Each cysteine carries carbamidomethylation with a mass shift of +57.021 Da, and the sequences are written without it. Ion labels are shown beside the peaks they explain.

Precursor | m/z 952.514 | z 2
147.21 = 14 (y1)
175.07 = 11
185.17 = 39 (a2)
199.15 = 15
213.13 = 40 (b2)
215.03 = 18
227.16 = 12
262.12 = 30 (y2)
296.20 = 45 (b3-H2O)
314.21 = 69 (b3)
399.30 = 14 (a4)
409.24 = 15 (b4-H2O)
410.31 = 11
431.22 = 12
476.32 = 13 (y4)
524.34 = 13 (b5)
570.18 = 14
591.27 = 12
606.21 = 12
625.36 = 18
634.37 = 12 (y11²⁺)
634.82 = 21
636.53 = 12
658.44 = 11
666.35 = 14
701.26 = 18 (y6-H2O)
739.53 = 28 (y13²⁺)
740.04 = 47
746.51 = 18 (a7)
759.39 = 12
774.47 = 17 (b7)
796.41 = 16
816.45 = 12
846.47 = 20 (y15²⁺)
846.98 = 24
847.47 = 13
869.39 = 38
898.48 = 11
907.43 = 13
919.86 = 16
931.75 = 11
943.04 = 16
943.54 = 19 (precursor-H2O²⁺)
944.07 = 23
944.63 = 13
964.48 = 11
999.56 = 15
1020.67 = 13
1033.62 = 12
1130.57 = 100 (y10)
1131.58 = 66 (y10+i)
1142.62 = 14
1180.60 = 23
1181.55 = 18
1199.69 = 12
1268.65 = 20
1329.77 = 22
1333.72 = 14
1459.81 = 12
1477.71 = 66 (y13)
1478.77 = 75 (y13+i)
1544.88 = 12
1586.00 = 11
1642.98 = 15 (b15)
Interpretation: IVTLPIHPNLSENDVDK [99%]
PTMs: none | Bond coverage: 9 of 16 | Source protein: Glutamine--scyllo-inositol transaminase (Nmar_0132, A9A1R1) | Organism: Nitrosopumilus maritimus | Neutral mass: 1903.013 Da | Order not fixed by the main ion series: I1-V2, P8-N13, D14-V15

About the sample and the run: Sample from Nitrosopumilus maritimus SCM1. For digestion, trypsin was used. Instrument of acquisition: Orbitrap Fusion. Expect fragment mass errors of up to 0.5 m/z.